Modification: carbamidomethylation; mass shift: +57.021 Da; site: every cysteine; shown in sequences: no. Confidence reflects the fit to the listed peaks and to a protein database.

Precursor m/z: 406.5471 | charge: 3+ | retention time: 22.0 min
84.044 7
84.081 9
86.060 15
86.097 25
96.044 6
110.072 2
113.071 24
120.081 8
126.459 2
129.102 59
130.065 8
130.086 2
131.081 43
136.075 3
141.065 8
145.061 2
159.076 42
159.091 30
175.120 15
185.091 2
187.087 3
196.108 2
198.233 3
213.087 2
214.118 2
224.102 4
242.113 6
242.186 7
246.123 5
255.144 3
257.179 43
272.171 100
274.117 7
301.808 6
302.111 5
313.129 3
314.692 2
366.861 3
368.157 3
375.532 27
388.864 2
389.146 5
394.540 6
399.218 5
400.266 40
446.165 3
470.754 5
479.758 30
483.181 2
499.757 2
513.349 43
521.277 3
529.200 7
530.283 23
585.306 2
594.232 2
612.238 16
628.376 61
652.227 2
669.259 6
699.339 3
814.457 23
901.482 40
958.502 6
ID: GTTGSWDLKPR [near certain, 99%]
Modified residues: none | Chemical formula: C53H84N16O17 | Theoretical neutral mass: 1216.6200 Da | Matched intensity: 72% | Taxon: Sordaria macrospora | Residues the ladder does not order: G1-T2
Marked peaks: 84.081 imm K-NH3, 86.097 imm L/I, 131.081 a(2), 141.065 b(2)-H2O, 145.061 internal GS, 159.076 b(2), 159.091 imm W, 175.120 y(1), 242.113 b(3)-H2O, 242.186 internal LK, 246.123 internal SW-CO, 255.144 y(2)-NH3, 257.179 y(4)++, 272.171 y(2), 274.117 internal SW, 302.111 internal WD, 314.692 y(5)++, 389.146 internal SWD, 399.218 y(6)-NH3++, 400.266 y(3), 446.165 internal GSWD, 470.754 y(8)-H2O++, 479.758 y(8)++, 513.349 y(4), 521.277 y(9)-H2O++, 530.283 y(9)++, 628.376 y(5), 814.457 y(6), 901.482 y(7), 958.502 y(8)

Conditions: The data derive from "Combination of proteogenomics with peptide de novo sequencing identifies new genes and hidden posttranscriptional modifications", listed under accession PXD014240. Sample origin: Sordaria macrospora. Conditions of this sample: strain: R19027 (wild type); genotype: wild type; genome: PRJNA391581; material: mycelium; time: 7 days; medium: BMM liquid medium; method: trypsin digestion, pH 8. The peptides come from proteins digested with trypsin.